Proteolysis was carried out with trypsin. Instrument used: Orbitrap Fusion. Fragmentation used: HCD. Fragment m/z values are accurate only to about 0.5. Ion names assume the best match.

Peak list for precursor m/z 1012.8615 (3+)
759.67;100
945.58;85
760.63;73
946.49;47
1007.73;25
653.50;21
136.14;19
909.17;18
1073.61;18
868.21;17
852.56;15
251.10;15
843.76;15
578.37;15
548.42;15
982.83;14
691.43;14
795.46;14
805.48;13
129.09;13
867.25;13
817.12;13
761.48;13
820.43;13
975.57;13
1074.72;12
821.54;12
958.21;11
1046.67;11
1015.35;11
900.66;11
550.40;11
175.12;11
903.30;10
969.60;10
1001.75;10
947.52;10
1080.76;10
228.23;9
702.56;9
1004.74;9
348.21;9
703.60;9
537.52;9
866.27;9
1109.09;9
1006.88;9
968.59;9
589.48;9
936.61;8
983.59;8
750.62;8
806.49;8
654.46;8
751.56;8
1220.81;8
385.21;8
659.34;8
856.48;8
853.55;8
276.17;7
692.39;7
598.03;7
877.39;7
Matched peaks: y1 +R 175.12; y4 +FLL 548.42; y8 945.58; y9 +K 1073.61; y9++ 537.52; y10 +F 1220.81; y13++ +PSL 759.67; y14++ +D 817.12; y18++ 1080.76; y19++ +G 1109.09; b5 578.37; b6 +I 691.43; b7 +E 820.43; b8 +G 877.39; b10++ +HY 589.48; b11++ +Q 653.50; b15++ 852.56; b17++ +LF 982.83; b18++ +K 1046.67; y13-H2O++ 750.62; a5 550.40; b16++ or y23+++ 909.17; precursor-H2O+++ 1006.88; imm Y 136.14; b6 isotope 692.39; y8 isotope 946.49; y9 isotope 1074.72
Possible peptides:
#1 LAQQHIEGHYQVDPSLFKPNADFLLR: 0.99
Monoisotopic mass: 3035.5617 Da | Peptide ends: one end was not made by the enzyme